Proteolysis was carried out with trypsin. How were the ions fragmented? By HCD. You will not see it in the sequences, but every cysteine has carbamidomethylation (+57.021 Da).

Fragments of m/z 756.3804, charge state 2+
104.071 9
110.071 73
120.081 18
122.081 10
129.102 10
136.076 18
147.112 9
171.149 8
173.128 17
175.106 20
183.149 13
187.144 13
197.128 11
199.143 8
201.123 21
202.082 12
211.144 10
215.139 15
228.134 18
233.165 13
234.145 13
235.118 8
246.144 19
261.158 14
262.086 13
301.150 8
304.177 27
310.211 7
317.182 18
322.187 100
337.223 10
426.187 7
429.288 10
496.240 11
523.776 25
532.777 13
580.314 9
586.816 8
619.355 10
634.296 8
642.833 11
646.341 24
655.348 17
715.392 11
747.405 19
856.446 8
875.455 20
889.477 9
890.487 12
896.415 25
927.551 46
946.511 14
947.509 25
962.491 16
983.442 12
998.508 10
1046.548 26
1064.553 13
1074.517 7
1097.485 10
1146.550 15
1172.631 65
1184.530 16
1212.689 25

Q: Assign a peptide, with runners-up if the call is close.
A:
* LTLSNSPTAMFDSK 90%

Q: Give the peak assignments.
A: y8+ 896.415 | Imm-F 120.081 | y11+ 1184.530 | b2+ 215.139 | b11-NH3+ 1146.550 | y2+ 234.145 | a2+ 187.144 | y9+ 983.442 | b2-H2O+ 197.128 | y4+ 496.240 | y10+ 1097.485 | b10-H2O+ 998.508 | y1-H2O+ 129.102 | y1+ 147.112 | b3-H2O+ 310.211

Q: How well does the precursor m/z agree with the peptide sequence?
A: From the calculated m/z, 756.3741, an error of +8.3 ppm follows.

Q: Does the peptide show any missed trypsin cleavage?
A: It has none.

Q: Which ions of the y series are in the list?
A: y1, y2, y4, y8, y9, y10 and y11.

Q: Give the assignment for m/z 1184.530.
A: The m/z 1184.530 peak is y11+, meaning the last 11 residues (SNSPTAMFDSK), charge 1+.